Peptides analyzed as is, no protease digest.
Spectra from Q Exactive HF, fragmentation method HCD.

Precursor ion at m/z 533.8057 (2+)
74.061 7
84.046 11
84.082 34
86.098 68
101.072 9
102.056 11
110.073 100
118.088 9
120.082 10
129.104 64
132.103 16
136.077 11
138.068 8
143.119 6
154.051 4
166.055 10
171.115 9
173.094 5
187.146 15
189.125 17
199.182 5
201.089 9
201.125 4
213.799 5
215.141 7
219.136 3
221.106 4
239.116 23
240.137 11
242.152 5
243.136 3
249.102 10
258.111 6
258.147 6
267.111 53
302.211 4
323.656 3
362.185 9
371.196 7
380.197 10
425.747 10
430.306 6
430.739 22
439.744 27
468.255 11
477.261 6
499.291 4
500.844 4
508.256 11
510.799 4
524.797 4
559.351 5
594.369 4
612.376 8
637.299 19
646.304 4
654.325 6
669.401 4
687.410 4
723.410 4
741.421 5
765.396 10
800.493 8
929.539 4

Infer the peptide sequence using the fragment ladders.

For the precursor at m/z 533.8057 in charge state 2+, the neutral mass is 1065.597 Da.

y-ion ladder, read starting at the C-terminus, from H2O plus a proton (19.018):
y1 132.103: +113.085 = L/I
y2 189.125: +57.022 = G
y3 302.211: +113.086 = L/I
y4 430.306: +128.095 = K
y5 559.351: +129.045 = E
y6 687.410: +128.059 = Q
y7 800.493: +113.083 = L/I
y8 929.539: +129.046 = E
Whole peptide (MH+) minus the last y ion: 137.07 = H

b ladder, read from the N-terminal end, beginning with a proton (1.007):
b2 267.111: +266.104 = a gap (could be E + H, in either order)
b3 380.197: +113.086 = L/I
b4 508.256: +128.059 = Q
b5 637.299: +129.043 = E
b6 765.396: +128.097 = K
The gap from the last b ion to the whole peptide (MH+, less water) is 283.20, which corresponds to a stretch of undetermined residues

The peptide HEIQEKLGL is the match, with a theoretical mass of 1065.582 Da. Caveat: nothing in these steps tells L from I.

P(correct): 0.99
Ion assignments: Imm-E-H2O at 84.046, Imm-K-NH3 at 84.082, Imm-L/I at 86.098, Imm-Q at 101.072, Imm-E at 102.056, Imm-H at 110.073, y1 at 132.103, y2-H2O at 171.115, y2 at 189.125, internal EI-CO at 215.141, a2 at 239.116, internal EK-H2O at 240.137, internal IQ at 242.152, internal EI at 243.136, b2-H2O at 249.102, internal QE at 258.111, internal EK at 258.147, b2 at 267.111, y3 at 302.211, b3-H2O at 362.185, internal EIQ at 371.196, b3 at 380.197, y4 at 430.306, b7-H2O²⁺ at 430.739, b7²⁺ at 439.744, b8²⁺ at 468.255, internal IQEK at 499.291, b4 at 508.256, prec-H2O²⁺ at 524.797, y5 at 559.351, b5 at 637.299, y6-H2O at 669.401, y6 at 687.410, b6 at 765.396, y7 at 800.493, y8 at 929.539